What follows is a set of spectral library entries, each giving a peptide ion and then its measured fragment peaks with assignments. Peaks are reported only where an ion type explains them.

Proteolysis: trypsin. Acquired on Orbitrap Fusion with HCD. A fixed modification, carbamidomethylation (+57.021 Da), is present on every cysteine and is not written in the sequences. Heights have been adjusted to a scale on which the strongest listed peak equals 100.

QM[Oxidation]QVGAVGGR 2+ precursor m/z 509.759
158.093: 57 [y1-NH3]
175.119: 50 [y1]
232.140: 15 [y2]
259.075: 21 [b2-NH3]
276.101: 22 [b2]
289.162: 24 [y3]
387.133: 34 [b3-NH3]
388.228: 19 [y4]
459.267: 15 [y5]
500.752: 100 [p-H2O^2]
516.289: 91 [y6]
615.355: 24 [y7]
743.417: 27 [y8]
Estimated confidence: very high

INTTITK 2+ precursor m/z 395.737
129.102: 75 [y1-H2O]
130.086: 35 [y1-NH3]
147.113: 53 [y1]
200.139: 15 [a2]
211.107: 20 [b2-NH3]
228.134: 28 [b2]
230.150: 22 [y2-H2O]
248.160: 92 [y2]
298.177: 13 [internal TTI-H2O]
299.135: 51 [internal NTT-H2O]
316.187: 12 [internal TTI]
317.146: 12 [internal NTT]
361.244: 34 [y3]
412.219: 25 [b4-H2O]
417.233: 7 [internal TTIT]
430.229: 8 [b4]
444.282: 5 [y4-H2O]
462.293: 28 [y4]
543.314: 9 [b5]
545.329: 9 [y5-H2O]
563.340: 54 [y5]
659.371: 29 [y6-H2O]
660.357: 50 [y6-NH3]
677.383: 100 [y6]
Estimated confidence: very high

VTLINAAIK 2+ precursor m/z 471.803
129.102: 38 [y1-H2O]
130.086: 16 [y1-NH3]
147.113: 38 [y1]
173.128: 100 [a2]
183.113: 37 [b2-H2O]
201.123: 75 [b2]
257.124: 13 [internal NAA]
260.197: 13 [y2]
296.196: 22 [b3-H2O]
299.171: 10 [internal INA]
314.207: 6 [b3]
331.234: 12 [y3]
341.218: 34 [internal LIN]
370.207: 28 [internal INAA]
402.271: 7 [y4]
412.254: 5 [internal LINA]
516.313: 42 [y5]
629.401: 55 [y6]
742.484: 71 [y7]
843.529: 49 [y8]
Estimated confidence: very high